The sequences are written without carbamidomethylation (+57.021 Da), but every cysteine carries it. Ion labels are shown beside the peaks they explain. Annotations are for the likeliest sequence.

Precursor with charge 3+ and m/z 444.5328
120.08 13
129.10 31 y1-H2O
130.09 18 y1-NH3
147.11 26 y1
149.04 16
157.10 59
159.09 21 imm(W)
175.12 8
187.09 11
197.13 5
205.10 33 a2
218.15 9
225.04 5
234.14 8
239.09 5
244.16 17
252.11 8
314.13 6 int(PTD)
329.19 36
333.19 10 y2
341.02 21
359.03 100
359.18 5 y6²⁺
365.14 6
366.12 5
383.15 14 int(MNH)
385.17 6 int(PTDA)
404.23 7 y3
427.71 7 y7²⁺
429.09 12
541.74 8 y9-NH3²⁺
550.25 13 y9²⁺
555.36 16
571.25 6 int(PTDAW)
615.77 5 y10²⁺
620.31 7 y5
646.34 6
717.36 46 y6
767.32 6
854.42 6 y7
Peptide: TMMNHPTDAWK
Conf.: confident, 99%
Lower-ranked matches: n/a
Calculated monoisotopic mass: 1330.5798 Da | Mass error: -2.4 ppm | Share of listed intensity explained: 42% | Cleavages seen: 8 of 10 | Organism: Homo sapiens | Neutral mass: 1330.577 Da | Order not fixed by the main ion series: M3-N4, T7-D8

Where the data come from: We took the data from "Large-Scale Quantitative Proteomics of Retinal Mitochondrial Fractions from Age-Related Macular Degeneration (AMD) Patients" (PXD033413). Derived from Homo sapiens. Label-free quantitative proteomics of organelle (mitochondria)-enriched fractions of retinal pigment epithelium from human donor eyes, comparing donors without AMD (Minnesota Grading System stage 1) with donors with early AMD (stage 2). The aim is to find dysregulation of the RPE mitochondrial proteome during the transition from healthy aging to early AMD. The sample: material: retinal pigment epithelium, organelle-enriched fraction; clinical group: early AMD (Minnesota Grading System stage 2). Enzymatic digestion was performed using trypsin. Spectra from Orbitrap Fusion Lumos.